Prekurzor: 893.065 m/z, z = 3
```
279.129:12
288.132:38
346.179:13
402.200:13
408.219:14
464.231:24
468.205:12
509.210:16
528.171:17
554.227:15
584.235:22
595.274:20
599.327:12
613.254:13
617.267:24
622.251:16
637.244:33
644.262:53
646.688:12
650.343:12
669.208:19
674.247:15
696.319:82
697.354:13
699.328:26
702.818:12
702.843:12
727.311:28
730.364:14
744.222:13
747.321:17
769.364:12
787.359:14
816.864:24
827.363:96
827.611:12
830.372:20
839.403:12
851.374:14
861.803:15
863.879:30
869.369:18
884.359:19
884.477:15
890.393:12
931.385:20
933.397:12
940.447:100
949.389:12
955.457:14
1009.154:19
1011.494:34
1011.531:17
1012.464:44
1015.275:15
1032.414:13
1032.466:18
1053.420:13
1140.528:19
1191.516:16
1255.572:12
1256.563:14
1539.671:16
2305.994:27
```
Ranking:
  GWGDDITWVQTYDEALMTMTESK (90%)
Modified residues: none; Calculated monoisotopic mass: 2676.1724 Da; Backbone bonds with an ion: 10 of 22; Neutral mass: 2676.173 Da
Ion assignments: {"y8": 940.447, "y7": 827.363, "y6": 696.319, "b6": 644.262, "b9-H2O": 1012.464, "y9": 1011.494, "b7-H2O": 727.311, "y4": 464.231, "b8": 931.385, "y5": 595.274, "y10": 1140.528, "internal-LMT": 346.179, "y11": 1255.572}

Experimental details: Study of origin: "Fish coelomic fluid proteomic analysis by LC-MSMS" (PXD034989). Digest: trypsin. Spectrometer: timsTOF Pro.